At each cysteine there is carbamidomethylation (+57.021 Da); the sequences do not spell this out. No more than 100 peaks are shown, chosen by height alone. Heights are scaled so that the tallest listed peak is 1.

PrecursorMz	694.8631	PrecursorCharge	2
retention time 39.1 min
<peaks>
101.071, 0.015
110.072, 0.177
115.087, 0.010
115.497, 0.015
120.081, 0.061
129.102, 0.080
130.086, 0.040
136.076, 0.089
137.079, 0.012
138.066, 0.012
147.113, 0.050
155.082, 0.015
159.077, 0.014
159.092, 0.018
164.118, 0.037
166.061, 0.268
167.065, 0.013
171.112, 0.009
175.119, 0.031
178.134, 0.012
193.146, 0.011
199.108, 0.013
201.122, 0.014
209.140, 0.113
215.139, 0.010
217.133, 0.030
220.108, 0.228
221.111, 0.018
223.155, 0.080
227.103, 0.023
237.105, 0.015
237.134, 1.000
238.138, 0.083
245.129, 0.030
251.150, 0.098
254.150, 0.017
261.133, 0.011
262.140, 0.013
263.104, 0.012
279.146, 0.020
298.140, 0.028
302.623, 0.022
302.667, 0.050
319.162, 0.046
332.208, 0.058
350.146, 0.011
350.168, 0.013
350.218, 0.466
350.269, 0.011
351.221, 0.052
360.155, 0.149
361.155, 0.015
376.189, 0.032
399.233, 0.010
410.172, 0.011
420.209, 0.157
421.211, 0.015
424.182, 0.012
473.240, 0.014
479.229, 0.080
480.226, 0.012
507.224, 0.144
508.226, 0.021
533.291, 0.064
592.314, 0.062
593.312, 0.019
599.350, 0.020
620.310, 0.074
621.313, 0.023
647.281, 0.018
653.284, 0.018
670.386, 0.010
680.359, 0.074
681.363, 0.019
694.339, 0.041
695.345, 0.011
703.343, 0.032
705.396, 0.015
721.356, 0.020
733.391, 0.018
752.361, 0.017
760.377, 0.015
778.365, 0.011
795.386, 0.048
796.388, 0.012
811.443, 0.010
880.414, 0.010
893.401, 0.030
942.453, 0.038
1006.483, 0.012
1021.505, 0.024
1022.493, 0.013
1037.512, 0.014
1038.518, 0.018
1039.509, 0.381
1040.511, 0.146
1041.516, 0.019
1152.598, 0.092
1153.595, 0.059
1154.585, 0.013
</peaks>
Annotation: H immonium (110.072) | F immonium (120.081) | y(1)-H2O (129.102) | y(1)-NH3 (130.086) | y(1) (147.113) | internal-TG (159.077) | a(2) (209.140) | internal-IT (215.139) | internal-PF-CO (217.133) | internal-HL-CO (223.155) | b(2) (237.134) | b(2) 13C (238.138) | internal-PF (245.129) | internal-HL (251.150) | y(2) (262.140) | internal-FD (263.104) | y(3) (319.162) | b(3)-H2O (332.208) | b(3) (350.218) | b(3) 13C (351.221) | internal-PFD (360.155) | internal-PFD 13C (361.155) | internal-DFI (376.189) | internal-FDF (410.172) | y(4) (420.209) | y(4) 13C (421.211) | internal-LPFD (473.240) | internal-PFDF (507.224) | internal-PFDF 13C (508.226) | y(5) (533.291) | internal-PFDFI (620.310) | internal-PFDFI 13C (621.313) | y(6) (680.359) | y(6) 13C (681.363) | internal-PFDFIT (721.356) | y(7)-NH3 (778.365) | y(7) (795.386) | y(7) 13C (796.388) | y(8) (942.453) | y(9)-H2O (1021.505) | y(9)-NH3 (1022.493) | y(9) (1039.509) | y(9) 13C (1040.511) | y(9) 13C2 (1041.516) | y(10) (1152.598) | y(10) 13C (1153.595)
Suggested sequence: VHLPFDFITGDK
Confidence: 0.99
Modified residues: none
Elemental formula: C66H97N15O18
Explained intensity: 73%
Bond coverage: 10 of 11
Protein: Phosphoglycerate kinase (EmuJ_001043100, A0A068YDR2)
Protein positions: 278-289
Species: Echinococcus multilocularis
Order taken from the database: V1-H2
Looks chimeric with: NKGVTVAASTIPEAWYLMK, 3+, precursor 693.70. Ions: b(4) (399.233) | b(6) (599.350) | b(7) (670.386) | y(8) (1037.512)

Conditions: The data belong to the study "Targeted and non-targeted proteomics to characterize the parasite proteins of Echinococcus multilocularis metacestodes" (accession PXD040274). Derived from Echinococcus multilocularis. Sample conditions: material: metacestode vesicle tissue; method: nanoLC C18, Q Exactive, data-dependent label-free. Enzymatic digestion was performed using trypsin. Fragmentation was done with HCD.